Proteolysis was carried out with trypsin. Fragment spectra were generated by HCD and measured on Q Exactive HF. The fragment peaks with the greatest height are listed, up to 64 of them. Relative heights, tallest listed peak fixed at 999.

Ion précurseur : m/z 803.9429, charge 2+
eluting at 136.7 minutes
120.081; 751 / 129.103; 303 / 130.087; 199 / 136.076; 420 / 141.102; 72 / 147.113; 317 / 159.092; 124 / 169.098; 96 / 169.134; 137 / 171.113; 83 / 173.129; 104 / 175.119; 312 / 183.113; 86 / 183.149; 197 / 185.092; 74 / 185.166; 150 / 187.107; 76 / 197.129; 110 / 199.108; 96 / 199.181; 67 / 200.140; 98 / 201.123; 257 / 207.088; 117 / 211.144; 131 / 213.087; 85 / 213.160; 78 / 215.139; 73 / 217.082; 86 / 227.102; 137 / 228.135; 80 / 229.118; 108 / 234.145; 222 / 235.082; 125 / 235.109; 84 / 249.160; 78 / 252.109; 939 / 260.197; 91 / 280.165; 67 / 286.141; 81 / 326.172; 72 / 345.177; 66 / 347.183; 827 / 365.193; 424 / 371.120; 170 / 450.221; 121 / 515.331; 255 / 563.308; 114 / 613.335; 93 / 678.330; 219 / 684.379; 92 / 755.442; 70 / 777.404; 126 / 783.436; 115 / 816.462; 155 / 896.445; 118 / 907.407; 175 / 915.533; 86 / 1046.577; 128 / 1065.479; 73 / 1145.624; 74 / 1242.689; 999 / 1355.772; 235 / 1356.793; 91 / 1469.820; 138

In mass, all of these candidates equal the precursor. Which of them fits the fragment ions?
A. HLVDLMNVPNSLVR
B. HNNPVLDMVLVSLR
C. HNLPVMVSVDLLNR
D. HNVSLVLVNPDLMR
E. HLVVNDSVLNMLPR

Best fit: C

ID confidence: almost certain
Assignments: 169.098 [VS-H2O internal] | 169.134 [PV-CO internal] | 175.119 [y1] | 183.149 [LP-CO internal] | 187.107 [VS internal] | 197.129 [PV internal] | 200.140 [NL-CO internal] | 201.123 [DL-CO internal] | 211.144 [LP internal] | 228.135 [NL internal] | 229.118 [DL internal] | 235.082 [b2-NH3] | 252.109 [b2] | 347.183 [b3-H2O] | 365.193 [b3] | 515.331 [y4] | 613.335 [y5-NH3] | 816.462 [y7] | 915.533 [y8] | 1046.577 [y9] | 1145.624 [y10] | 1242.689 [y11] | 1355.772 [y12] | 1469.820 [y13]